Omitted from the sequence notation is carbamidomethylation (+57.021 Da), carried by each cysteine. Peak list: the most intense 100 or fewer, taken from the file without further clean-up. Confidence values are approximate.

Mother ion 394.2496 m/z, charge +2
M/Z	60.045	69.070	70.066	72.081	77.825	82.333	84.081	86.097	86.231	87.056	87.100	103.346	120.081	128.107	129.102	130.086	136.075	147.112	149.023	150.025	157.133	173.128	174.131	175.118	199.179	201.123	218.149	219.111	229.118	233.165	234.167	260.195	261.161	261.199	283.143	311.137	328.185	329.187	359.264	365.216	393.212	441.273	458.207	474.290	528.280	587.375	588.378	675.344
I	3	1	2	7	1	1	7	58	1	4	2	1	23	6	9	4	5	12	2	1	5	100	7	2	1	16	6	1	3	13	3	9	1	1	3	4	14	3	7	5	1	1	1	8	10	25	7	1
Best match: SILDVLK [confident, 98%]
Modified residues: none
Elemental formula: C36H66N8O11
Theoretical neutral mass: 786.4851 Da
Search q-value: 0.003
Precursor neutral mass: 786.485 Da
Order taken from the database: S1-I2
Assigned peaks: 60.045 is a1, 72.081 is Imm-V, 84.081 is Imm-K-NH3, 86.097 is Imm-L/I, 87.100 is Imm-L/I M+1, 129.102 is y1-H2O, 130.086 is y1-NH3, 147.112 is y1, 173.128 is a2, 174.131 is a2 M+1, 201.123 is b2, 229.118 is int. LD, 260.195 is y2, 261.199 is y2 M+1, 328.185 is int. LDV, 329.187 is int. LDV M+1, 359.264 is y3, 441.273 is int. ILDV, 474.290 is y4, 587.375 is y5, 588.378 is y5 M+1

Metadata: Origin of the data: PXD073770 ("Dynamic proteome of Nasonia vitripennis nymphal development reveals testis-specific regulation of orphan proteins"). The sample originates from Nasonia vitripennis. Digest: trypsin. The mass spectrometer used for acquisition was Q Exactive HF.